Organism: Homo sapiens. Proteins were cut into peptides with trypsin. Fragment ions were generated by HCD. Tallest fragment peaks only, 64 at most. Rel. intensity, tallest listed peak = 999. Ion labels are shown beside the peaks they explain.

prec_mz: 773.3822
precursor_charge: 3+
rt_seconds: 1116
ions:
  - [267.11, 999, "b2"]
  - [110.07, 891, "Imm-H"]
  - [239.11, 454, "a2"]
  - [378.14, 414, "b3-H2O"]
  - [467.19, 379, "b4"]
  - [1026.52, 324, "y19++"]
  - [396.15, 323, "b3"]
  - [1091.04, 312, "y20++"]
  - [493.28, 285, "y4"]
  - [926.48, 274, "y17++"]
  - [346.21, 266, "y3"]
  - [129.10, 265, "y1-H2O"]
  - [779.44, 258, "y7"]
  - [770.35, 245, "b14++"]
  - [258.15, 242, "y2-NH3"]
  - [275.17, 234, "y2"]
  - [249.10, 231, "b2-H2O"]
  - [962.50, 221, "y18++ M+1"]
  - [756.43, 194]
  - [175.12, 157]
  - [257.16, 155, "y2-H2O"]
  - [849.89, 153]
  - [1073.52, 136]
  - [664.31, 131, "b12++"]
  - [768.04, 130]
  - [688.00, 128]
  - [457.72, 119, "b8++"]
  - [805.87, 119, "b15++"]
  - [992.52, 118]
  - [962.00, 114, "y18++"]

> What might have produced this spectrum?
#1 HEEAPGHRPTTNPN(deam)ASKFAQK - firm

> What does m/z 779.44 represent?
The signal at m/z 779.44 corresponds to y7, namely the last 7 residues (ASKFAQK), charge 1+.

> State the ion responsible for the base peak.
The signal at m/z 267.11 corresponds to b2, namely the first 2 residues (HE), charge 1+.

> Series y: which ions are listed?
y2, y3, y4, y7, y17, y18, y19 and y20.

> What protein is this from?
Cysteine and glycine-rich protein 1 (CSRP1, P21291), residues 92 to 112.